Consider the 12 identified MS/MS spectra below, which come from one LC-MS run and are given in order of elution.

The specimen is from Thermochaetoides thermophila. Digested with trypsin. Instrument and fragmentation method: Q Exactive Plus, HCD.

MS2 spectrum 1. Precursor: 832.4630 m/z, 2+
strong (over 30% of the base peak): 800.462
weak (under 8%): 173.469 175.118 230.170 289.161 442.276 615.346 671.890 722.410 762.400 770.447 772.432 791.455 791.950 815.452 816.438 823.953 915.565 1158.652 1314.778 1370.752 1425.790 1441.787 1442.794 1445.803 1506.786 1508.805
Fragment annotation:
precursor-CH4SO++	800.462
precursor-NH3++	823.953
b8++	671.890
y1+	175.118
b6+	1158.652
intact tag	230.170
y4-CH4SO+	442.276
b4+	915.565
b7++	615.346
Peptide: [+229.1629]-AQK[+229.1629]ENEAIM[+15.9949]R (90%)
PTMs: a TMT 6/10/11-plex tag on the N-terminus, a TMT 6/10/11-plex tag on K3 and oxidation on M9 | Molecular formula: C64[13C]8H124N18[15N]2O22S | Bond coverage: 5 of 9

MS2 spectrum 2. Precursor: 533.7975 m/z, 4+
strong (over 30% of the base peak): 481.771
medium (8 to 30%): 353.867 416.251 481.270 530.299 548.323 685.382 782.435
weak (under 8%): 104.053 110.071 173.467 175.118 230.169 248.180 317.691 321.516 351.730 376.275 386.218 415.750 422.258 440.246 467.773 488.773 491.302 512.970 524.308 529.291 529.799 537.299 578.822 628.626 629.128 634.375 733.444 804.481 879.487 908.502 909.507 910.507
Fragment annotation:
b4++	481.771
b3++	416.251
y3+	548.323
y5+	782.435
y4+	685.382
b5++	530.299
y6+	879.487
y1+	376.275
intact tag	230.169
y6++	440.246
b2++	351.730
imm M	104.053
y2+	491.302
y8++	537.299
y7++	488.773
b6++	578.822
imm H	110.071
precursor-H2O++++	529.291
Peptide: [+229.1629]-K[+229.1629]DEMPPPPPHGDK[+229.1629] (99%)
PTMs: a TMT 6/10/11-plex tag on the N-terminus, a TMT 6/10/11-plex tag on K1 and a TMT 6/10/11-plex tag on K13 | Molecular formula: C87[13C]12H157N20[15N]3O26S | Bond coverage: 11 of 12

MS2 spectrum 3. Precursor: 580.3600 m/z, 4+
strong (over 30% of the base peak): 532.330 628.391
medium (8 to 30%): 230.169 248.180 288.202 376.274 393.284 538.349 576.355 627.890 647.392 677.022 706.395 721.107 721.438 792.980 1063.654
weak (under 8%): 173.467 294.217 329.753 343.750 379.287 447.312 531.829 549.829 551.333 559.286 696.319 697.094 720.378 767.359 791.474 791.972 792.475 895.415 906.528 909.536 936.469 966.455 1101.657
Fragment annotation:
y7++	628.391
b5++	532.330
y1+	376.274
intact tag	230.169
b5+	1063.654
b3++	393.284
b2++	343.750
b1++	294.217
Peptide: [+229.1629]-K[+229.1629]VVYDPPK[+229.1629]NVDK[+229.1629] (90%)
PTMs: a TMT 6/10/11-plex tag on the N-terminus, a TMT 6/10/11-plex tag on K1, a TMT 6/10/11-plex tag on K8 and a TMT 6/10/11-plex tag on K12 | Molecular formula: C96[13C]16H184N20[15N]4O27 | Bond coverage: 5 of 11

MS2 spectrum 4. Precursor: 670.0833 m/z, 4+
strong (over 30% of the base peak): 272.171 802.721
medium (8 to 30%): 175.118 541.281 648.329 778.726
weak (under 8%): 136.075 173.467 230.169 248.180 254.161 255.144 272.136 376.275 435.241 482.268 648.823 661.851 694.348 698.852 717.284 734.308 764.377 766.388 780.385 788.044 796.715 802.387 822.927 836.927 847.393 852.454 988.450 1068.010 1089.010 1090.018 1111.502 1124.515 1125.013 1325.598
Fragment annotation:
b21+++	802.721
y2+	272.171
b12++	648.329
y1+	175.118
b10++	541.281
b15++	836.927
b14++	780.385
int. PSYDRD	734.308
y2-NH3+	255.144
b8++	435.241
intact tag	230.169
int. DR	272.136
b19++	1068.010
b20+++	764.377
b13++	698.852
imm Y	136.075
b8-NH3+	852.454
y2-H2O+	254.161
y14-H2O++	847.393
y8-NH3+	988.450
Peptide: [+229.1629]-GGPGGGTRPDVDTYIPSYDRDPR (90%)
PTMs: a TMT 6/10/11-plex tag on the N-terminus | Molecular formula: C112[13C]4H178N33[15N]O39 | Bond coverage: 10 of 22

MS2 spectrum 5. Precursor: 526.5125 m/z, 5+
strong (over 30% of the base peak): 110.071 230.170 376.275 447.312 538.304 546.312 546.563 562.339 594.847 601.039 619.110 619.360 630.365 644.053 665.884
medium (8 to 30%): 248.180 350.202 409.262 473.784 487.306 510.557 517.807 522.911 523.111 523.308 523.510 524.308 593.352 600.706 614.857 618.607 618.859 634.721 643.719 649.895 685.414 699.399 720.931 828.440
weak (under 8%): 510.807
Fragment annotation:
b11+++	644.053
y3+	562.339
b5++	538.304
y2+	447.312
b7++	630.365
b10+++	601.039
b6++	594.847
b8++	665.884
imm H	110.071
y1+	376.275
intact tag	230.170
y8++	685.414
y6++	593.352
precursor-NH3^5	523.111
b4++	473.784
y9++	720.931
y7++	649.895
precursor-H2O^5	522.911
y4++	350.202
y4+	699.399
b3++	409.262
y5+	828.440
precursor-NH3^5 isotope	523.308
precursor-NH3^5 2nd isotope	523.510
int. K[+229.1629]E	487.306
Peptide: [+229.1629]-ETK[+229.1629]EELAALK[+229.1629]EHDAK[+229.1629] (99%)
PTMs: a TMT 6/10/11-plex tag on the N-terminus, a TMT 6/10/11-plex tag on K3, a TMT 6/10/11-plex tag on K10 and a TMT 6/10/11-plex tag on K15 | Molecular formula: C105[13C]16H202N24[15N]4O35 | Bond coverage: 12 of 14

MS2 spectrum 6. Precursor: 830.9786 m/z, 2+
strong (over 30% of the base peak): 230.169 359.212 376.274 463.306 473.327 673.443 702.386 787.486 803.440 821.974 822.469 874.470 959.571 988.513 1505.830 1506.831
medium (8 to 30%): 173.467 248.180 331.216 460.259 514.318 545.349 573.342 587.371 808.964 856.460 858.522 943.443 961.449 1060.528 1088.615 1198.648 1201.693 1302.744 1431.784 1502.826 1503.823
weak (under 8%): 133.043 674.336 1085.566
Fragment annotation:
y4+	673.443
b7+	988.513
intact tag	230.169
b4+	702.386
precursor-NH3++	822.469
y2+	463.306
b6+	874.470
precursor-H2O++	821.974
y1+	376.274
y7+	959.571
y5+	787.486
b5+	803.440
b1+	359.212
b3+	573.342
b2+	460.259
y6+	858.522
y8+	1088.615
y10+	1302.744
b9+	1198.648
y9+	1201.693
a1+	331.216
a3+	545.349
b6-H2O+	856.460
b8+	1085.566
Peptide: [+229.1629]-ETLETANPISK[+229.1629] (99%)
PTMs: a TMT 6/10/11-plex tag on the N-terminus and a TMT 6/10/11-plex tag on K11 | Molecular formula: C67[13C]8H127N15[15N]2O24 | Bond coverage: 10 of 10

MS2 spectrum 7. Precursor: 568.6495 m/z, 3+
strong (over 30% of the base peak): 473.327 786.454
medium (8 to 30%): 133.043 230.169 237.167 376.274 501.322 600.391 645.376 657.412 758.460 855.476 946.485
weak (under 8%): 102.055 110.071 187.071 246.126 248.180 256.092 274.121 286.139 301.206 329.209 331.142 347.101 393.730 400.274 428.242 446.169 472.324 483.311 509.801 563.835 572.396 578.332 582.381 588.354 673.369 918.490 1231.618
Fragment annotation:
y2+	473.327
b6+	786.454
b4+	600.391
y4+	645.376
b5+	657.412
b7+	946.485
b3+	501.322
imm C(cam)	133.043
y1+	376.274
y2++	237.167
intact tag	230.169
y5+	758.460
int. GE	187.071
y3+	588.354
b2+	400.274
y6+	918.490
int. C[+57.0215]L-CO	246.126
b4-H2O+	582.381
b3-H2O+	483.311
b1+	301.206
int. VGEC[+57.0215]	446.169
int. VGE	286.139
imm E	102.055
a4+	572.396
int. GEC[+57.0215]	347.101
int. C[+57.0215]L	274.121
b10+	1231.618
int. C[+57.0215]LG	331.142
Peptide: [+229.1629]-AVTVGEC[+57.0215]LGDPK[+229.1629] (99%)
PTMs: a TMT 6/10/11-plex tag on the N-terminus, carbamidomethylation on C7 and a TMT 6/10/11-plex tag on K12 | Molecular formula: C68[13C]8H128N16[15N]2O23S | Bond coverage: 11 of 11

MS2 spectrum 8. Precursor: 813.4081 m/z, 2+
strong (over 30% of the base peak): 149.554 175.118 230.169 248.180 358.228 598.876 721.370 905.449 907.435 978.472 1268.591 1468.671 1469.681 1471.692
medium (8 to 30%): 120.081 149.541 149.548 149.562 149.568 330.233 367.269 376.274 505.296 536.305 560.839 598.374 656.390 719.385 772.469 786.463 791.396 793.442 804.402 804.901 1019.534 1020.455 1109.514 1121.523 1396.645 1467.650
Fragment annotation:
y8+	905.449
intact tag	230.169
b4+	721.370
b7+	978.472
y11+	1268.591
b1+	358.228
b6+	907.435
y1+	175.118
y6+	719.385
precursor-NH3++	804.901
y10+	1121.523
b8+	1109.514
a1+	330.233
b2+	505.296
precursor-H2O++	804.402
imm F	120.081
Peptide: [+229.1629]-QFTDGEAMTQLR (99%)
PTMs: a TMT 6/10/11-plex tag on the N-terminus | Molecular formula: C66[13C]4H113N18[15N]O23S | Bond coverage: 7 of 11

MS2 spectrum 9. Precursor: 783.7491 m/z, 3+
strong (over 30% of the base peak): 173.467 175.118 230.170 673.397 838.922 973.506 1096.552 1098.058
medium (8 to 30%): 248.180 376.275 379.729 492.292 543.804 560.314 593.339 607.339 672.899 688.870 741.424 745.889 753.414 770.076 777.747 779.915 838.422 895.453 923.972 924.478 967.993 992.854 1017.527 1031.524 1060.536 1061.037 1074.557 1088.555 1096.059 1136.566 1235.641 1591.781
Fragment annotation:
b13++	838.922
y6+	673.397
intact tag	230.170
y10+	973.506
y1+	175.118
y11+	1136.566
b15++ isotope	924.478
b4-NH3+	741.424
y12+	1235.641
b15++	923.972
b8++	607.339
precursor-H2O+++	777.747
b9++	688.870
b14++	895.453
b11++	745.889
y5+	560.314
b17++	1031.524
y15+	1591.781
b4++	379.729
Peptide: [+229.1629]-SWVRPC[+57.0215]VVYGGADIGSQLR (99%)
PTMs: a TMT 6/10/11-plex tag on the N-terminus and carbamidomethylation on C6 | Molecular formula: C101[13C]4H166N29[15N]O29S | Bond coverage: 10 of 18

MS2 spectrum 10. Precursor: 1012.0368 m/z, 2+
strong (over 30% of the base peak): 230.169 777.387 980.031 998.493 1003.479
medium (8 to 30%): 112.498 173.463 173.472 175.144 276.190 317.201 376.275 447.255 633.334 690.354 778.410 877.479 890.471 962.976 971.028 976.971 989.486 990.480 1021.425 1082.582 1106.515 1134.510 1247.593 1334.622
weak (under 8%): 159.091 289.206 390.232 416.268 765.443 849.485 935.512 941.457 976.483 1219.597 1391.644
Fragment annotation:
precursor-CH4SO++	980.031
intact tag	230.169
b1+	317.201
b7+	877.479
b6+	778.410
y1+	376.275
y9-CH4SO+	1082.582
y8-CH4SO+	935.512
a7+	849.485
y6+	765.443
a1+	289.206
b2+	416.268
Peptide: [+229.1629]-SVTSSSVFSM[+15.9949]FGGGAK[+229.1629] (90%)
PTMs: a TMT 6/10/11-plex tag on the N-terminus, oxidation on M10 and a TMT 6/10/11-plex tag on K16 | Molecular formula: C83[13C]8H145N19[15N]2O28S | Bond coverage: 6 of 15

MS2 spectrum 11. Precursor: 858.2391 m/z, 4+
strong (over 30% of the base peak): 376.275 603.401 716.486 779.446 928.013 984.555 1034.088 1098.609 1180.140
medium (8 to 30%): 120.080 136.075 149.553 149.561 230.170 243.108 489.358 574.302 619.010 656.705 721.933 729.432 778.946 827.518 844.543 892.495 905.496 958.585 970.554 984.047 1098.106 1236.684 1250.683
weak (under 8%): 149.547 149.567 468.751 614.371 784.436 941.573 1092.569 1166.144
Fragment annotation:
b16++	1098.609
y3+	603.401
b14++	984.555
b10++	779.446
b13++	928.013
y1+	376.275
y4+	716.486
b15++	1034.088
b17++	1180.140
imm Y	136.075
y6+	958.585
b9++	721.933
b12++	892.495
y2+	489.358
y5+	844.543
intact tag	230.170
b3+	574.302
b18++	1236.684
y5-NH3+	827.518
int. NQ	243.108
b5+	784.436
Peptide: [+229.1629]-ENTPLTSIK[+229.1629]DPEALVEYLNQINLK[+229.1629] (99%)
PTMs: a TMT 6/10/11-plex tag on the N-terminus, a TMT 6/10/11-plex tag on K9 and a TMT 6/10/11-plex tag on K24 | Molecular formula: C146[13C]12H260N33[15N]3O47 | Bond coverage: 16 of 23

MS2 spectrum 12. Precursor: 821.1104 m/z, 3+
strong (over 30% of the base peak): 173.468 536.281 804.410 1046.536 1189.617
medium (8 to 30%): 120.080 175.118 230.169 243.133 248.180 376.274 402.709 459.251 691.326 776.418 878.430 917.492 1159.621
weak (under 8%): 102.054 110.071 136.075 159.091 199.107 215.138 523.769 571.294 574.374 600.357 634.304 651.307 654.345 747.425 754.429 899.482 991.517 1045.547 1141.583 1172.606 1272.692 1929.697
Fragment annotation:
b6+	804.410
y10+	1189.617
y4+	536.281
b8+	1046.536
b5+	691.326
b7+	917.492
b9+	1159.621
int. IE	243.133
y7+	878.430
intact tag	230.169
y1+	175.118
a6+	776.418
y5+	651.307
b10+	1272.692
imm Y	136.075
y8+	991.517
imm E	102.054
b4+	634.304
int. TL	215.138
int. PT	199.107
int. PTLNLD	654.345
b7-H2O+	899.482
Peptide: [+229.1629]-SAMDGLIELLPTLNLDPYTR (99%)
PTMs: a TMT 6/10/11-plex tag on the N-terminus | Molecular formula: C107[13C]4H182N25[15N]O34S | Bond coverage: 12 of 19